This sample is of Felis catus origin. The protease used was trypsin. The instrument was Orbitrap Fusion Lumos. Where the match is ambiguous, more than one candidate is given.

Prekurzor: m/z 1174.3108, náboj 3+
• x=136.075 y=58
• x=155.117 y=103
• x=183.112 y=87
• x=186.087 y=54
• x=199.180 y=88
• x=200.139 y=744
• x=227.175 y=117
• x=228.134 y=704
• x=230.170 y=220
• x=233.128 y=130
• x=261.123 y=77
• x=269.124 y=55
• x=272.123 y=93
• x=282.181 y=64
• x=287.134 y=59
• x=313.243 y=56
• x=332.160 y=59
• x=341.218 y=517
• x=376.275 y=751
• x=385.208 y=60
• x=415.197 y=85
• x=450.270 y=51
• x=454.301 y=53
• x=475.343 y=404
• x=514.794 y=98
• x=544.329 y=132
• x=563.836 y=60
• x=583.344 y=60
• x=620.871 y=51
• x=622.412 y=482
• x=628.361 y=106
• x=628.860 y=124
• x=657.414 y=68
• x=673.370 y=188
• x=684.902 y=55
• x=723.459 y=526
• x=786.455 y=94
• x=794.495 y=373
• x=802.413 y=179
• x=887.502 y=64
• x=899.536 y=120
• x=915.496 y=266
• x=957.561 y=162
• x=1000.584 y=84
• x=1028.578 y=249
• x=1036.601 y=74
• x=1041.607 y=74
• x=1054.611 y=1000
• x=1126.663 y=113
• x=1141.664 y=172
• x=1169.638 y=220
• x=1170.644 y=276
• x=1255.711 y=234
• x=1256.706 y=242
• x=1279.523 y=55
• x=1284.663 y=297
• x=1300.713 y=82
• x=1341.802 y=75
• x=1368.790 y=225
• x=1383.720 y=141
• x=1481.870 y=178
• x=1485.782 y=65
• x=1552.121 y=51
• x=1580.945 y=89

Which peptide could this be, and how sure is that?
* NIILEEGK[TMT6plex]EILVGDVGQTVDDPYATFVK[TMT6plex]	secure

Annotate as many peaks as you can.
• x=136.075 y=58 [immonium Y]
• x=155.117 y=103 [?]
• x=183.112 y=87 [?]
• x=186.087 y=54 [int. GQ]
• x=199.180 y=88 [int. II-CO]
• x=200.139 y=744 [a2]
• x=227.175 y=117 [int. II]
• x=228.134 y=704 [b2]
• x=230.170 y=220 [cleaved tag]
• x=233.128 y=130 [int. PY-CO]
• x=261.123 y=77 [int. PY]
• x=269.124 y=55 [int. GQT-H2O]
• x=272.123 y=93 [int. VGD]
• x=282.181 y=64 [?]
• x=287.134 y=59 [int. GQT]
• x=313.243 y=56 [?]
• x=332.160 y=59 [int. PYA]
• x=341.218 y=517 [b3]
• x=376.275 y=751 [y1]
• x=385.208 y=60 [int. LVGD]
• x=415.197 y=85 [?]
• x=450.270 y=51 [?]
• x=454.301 y=53 [b4]
• x=475.343 y=404 [y2]
• x=514.794 y=98 [?]
• x=544.329 y=132 [int. EGK[TMT6plex]]
• x=563.836 y=60 [b8++]
• x=583.344 y=60 [b5]
• x=620.871 y=51 [?]
• x=622.412 y=482 [y3]
• x=628.361 y=106 [b9++]
• x=628.860 y=124 [b9++ isotope]
• x=657.414 y=68 [int. GK[TMT6plex]EI]
• x=673.370 y=188 [int. EEGK[TMT6plex]]
• x=684.902 y=55 [b10++]
• x=723.459 y=526 [y4]
• x=786.455 y=94 [?]
• x=794.495 y=373 [y5]
• x=802.413 y=179 [?]
• x=887.502 y=64 [?]
• x=899.536 y=120 [?]
• x=915.496 y=266 [?]
• x=957.561 y=162 [y6]
• x=1000.584 y=84 [?]
• x=1028.578 y=249 [?]
• x=1036.601 y=74 [y7-H2O]
• x=1041.607 y=74 [?]
• x=1054.611 y=1000 [y7]
• x=1126.663 y=113 [b8]
• x=1141.664 y=172 [?]
• x=1169.638 y=220 [y8]
• x=1170.644 y=276 [y8 isotope]
• x=1255.711 y=234 [b9]
• x=1256.706 y=242 [b9 isotope]
• x=1279.523 y=55 [?]
• x=1284.663 y=297 [y9]
• x=1300.713 y=82 [?]
• x=1341.802 y=75 [?]
• x=1368.790 y=225 [b10]
• x=1383.720 y=141 [?]
• x=1481.870 y=178 [b11]
• x=1485.782 y=65 [?]
• x=1552.121 y=51 [?]
• x=1580.945 y=89 [b12]